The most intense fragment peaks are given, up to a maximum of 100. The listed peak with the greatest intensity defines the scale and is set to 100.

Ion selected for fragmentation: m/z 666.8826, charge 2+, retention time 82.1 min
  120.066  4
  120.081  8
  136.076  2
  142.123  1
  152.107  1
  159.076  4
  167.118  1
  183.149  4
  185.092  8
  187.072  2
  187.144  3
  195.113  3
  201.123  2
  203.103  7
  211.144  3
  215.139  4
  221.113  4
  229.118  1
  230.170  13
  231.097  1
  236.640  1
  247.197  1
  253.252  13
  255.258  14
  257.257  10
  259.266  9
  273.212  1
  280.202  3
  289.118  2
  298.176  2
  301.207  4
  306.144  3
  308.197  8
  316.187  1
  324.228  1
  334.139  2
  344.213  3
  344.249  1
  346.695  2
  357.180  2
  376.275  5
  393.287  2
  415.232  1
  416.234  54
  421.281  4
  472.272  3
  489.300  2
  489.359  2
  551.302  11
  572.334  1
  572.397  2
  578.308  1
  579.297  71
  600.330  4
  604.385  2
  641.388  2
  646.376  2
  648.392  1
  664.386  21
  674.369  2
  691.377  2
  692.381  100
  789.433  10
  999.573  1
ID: (+229.16)-ADYLPPILTT (confident)
Modified residues: a TMT 6/10/11-plex tag on the N-terminus
Elemental formula: C60[13C]4H102N11[15N]O18
Share of listed intensity explained: 73%
Backbone bonds with an ion: 8 of 9
From protein: Phospholipase D (KIW84_077038, A0A9D5A072)
Taxon: Pisum sativum
Neutral mass: 1331.751 Da
Order taken from the database: P6-I7
Peak annotations: {"y1": 120.066, "immonium Y": 136.076, "internal PP-28": 167.118, "internal LP-28": 183.149, "internal LT-28": 187.144, "internal PP": 195.113, "y2-18": 203.103, "internal LP": 211.144, "internal LT": 215.139, "y2": 221.113, "whole tag": 230.170, "a1": 273.212, "b1": 301.207, "internal LPP": 308.197, "y3-18": 316.187, "internal PIL": 324.228, "b2": 416.234, "internal LPPI": 421.281, "a3": 551.302, "b3": 579.297, "y6": 641.388, "a4": 664.386, "b4-18": 674.369, "b4": 692.381, "b5": 789.433, "b7": 999.573}

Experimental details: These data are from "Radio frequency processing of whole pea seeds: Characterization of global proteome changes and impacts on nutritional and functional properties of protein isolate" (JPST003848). The sample material stems from Lathyrus oleraceus subsp. oleraceus. Proteins were cut into peptides with trypsin. For these measurements the instrument was Q Exactive.